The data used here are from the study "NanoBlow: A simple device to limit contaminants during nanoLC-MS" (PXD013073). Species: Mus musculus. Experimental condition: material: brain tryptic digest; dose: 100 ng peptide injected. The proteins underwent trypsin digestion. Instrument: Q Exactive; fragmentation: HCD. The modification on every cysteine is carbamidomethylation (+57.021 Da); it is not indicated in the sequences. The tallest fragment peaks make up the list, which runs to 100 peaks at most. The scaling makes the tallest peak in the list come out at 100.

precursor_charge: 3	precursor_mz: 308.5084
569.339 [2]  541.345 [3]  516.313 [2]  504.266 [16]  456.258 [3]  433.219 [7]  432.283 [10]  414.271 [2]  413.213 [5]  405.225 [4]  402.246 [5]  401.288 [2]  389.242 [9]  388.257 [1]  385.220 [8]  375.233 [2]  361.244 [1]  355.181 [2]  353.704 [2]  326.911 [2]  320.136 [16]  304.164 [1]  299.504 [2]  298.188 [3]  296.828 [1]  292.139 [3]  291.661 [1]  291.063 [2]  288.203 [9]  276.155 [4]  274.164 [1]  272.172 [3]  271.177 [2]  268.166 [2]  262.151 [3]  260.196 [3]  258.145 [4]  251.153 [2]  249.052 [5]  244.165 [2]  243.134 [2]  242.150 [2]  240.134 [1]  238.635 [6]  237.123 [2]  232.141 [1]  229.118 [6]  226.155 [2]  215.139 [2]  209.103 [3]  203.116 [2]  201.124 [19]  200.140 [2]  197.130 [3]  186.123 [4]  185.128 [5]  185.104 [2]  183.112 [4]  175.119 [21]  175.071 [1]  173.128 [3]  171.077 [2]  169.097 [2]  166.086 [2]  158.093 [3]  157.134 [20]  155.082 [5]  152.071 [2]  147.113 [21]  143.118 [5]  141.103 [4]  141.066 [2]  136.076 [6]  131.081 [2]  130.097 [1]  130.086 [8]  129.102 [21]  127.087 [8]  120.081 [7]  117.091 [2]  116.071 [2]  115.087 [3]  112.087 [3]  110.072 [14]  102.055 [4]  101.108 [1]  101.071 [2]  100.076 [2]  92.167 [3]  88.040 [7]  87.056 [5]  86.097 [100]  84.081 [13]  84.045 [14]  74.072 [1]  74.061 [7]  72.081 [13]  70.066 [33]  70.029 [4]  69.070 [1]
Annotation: 86.097 Imm-L/I; 175.119 y1+; 504.266 b5-H2O+; 320.136 b3-H2O+; 84.045 Imm-E-H2O; 110.072 Imm-H; 288.203 y2+; 385.220 y3-NH3+; 433.219 b4-H2O+; 87.056 Imm-N; 402.246 y3+; 102.055 a1+; 456.258 y4-NH3+; 112.087 Imm-R-NH3; 158.093 y1-NH3+; 271.177 y2-NH3+; 569.339 y5-NH3+; 353.704 y6-NH3++
Putative peptide: EAHLANLR
Probability: 0.90
Formula: C39H66N14O12; Calculated monoisotopic mass: 922.4985 Da; Error: +5.3 ppm; Explained intensity: 38%; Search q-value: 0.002; From protein: ERC protein 2 (Erc2, Q6PH08); Observed mass: 922.503 Da; Residues the ladder does not order: E1-A5